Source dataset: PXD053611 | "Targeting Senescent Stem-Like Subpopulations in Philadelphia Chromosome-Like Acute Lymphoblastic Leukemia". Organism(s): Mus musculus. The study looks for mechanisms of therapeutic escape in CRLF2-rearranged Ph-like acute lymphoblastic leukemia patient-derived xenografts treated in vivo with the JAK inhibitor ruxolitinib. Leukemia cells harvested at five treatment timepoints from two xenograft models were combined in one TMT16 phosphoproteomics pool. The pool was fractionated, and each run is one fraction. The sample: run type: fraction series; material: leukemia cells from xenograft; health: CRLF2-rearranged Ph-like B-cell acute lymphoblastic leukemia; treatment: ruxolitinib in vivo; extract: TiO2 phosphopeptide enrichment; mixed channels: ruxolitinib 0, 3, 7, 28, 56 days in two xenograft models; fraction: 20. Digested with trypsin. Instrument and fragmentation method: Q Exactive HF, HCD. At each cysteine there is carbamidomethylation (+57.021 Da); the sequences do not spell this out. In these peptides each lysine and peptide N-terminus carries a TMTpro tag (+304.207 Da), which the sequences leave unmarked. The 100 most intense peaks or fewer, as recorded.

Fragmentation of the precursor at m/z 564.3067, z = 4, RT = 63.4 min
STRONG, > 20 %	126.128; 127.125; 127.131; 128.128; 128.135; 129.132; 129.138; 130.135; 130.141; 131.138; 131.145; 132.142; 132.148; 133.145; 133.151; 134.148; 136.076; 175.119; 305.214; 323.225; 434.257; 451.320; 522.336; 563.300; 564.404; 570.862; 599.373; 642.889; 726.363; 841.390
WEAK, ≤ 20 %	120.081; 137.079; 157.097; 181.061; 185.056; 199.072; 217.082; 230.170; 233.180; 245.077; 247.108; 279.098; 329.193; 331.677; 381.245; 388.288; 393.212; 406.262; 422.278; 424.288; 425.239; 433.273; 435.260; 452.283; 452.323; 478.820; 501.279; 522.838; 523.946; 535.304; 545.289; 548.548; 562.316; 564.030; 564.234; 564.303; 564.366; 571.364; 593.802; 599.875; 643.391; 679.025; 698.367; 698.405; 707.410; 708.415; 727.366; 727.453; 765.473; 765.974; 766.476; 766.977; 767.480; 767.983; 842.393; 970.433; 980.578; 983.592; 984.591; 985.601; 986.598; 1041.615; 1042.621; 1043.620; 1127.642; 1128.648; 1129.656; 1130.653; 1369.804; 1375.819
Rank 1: Q[Deamidated]EYDESGPSIVHRK
Posterior probability: 0.80
Neutral mass: 2253.198 Da
Ion assignments:
m/z 129.138: reporter
m/z 132.148: reporter
m/z 130.141: reporter
m/z 128.135: reporter
m/z 129.132: reporter
m/z 136.076: Imm-Y
m/z 127.131: reporter
m/z 127.125: reporter
m/z 133.145: reporter
m/z 131.145: reporter
m/z 126.128: reporter
m/z 128.128: reporter
m/z 130.135: reporter
m/z 132.142: reporter
m/z 131.138: reporter
m/z 133.151: reporter
m/z 134.148: reporter
m/z 434.257: b1
m/z 599.373: y8²⁺
m/z 841.390: b4
m/z 570.862: y7²⁺
m/z 642.889: y9²⁺
m/z 305.214: tag ion
m/z 522.336: y6²⁺
m/z 451.320: y1
m/z 726.363: b3
m/z 245.077: int(DE)
m/z 571.364: y7²⁺ isotope
m/z 422.278: y4²⁺
m/z 564.303: precursor⁴⁺
m/z 643.391: y9²⁺ isotope
m/z 535.304: a2
m/z 279.098: int(YD)
m/z 478.820: y5²⁺
m/z 599.875: y8²⁺ isotope
m/z 522.838: y6²⁺ isotope
m/z 406.262: a1
m/z 842.393: b4 isotope
m/z 727.366: b3 isotope
m/z 698.367: a3
m/z 217.082: int(ES)
m/z 137.079: Imm-Y isotope
m/z 698.405: y10-H2O²⁺
m/z 707.410: y10²⁺
m/z 452.323: y1 isotope
m/z 970.433: b5
m/z 199.072: int(ES-H2O)
m/z 545.289: b2-H2O
m/z 435.260: b1 isotope
m/z 727.453: y3-NH3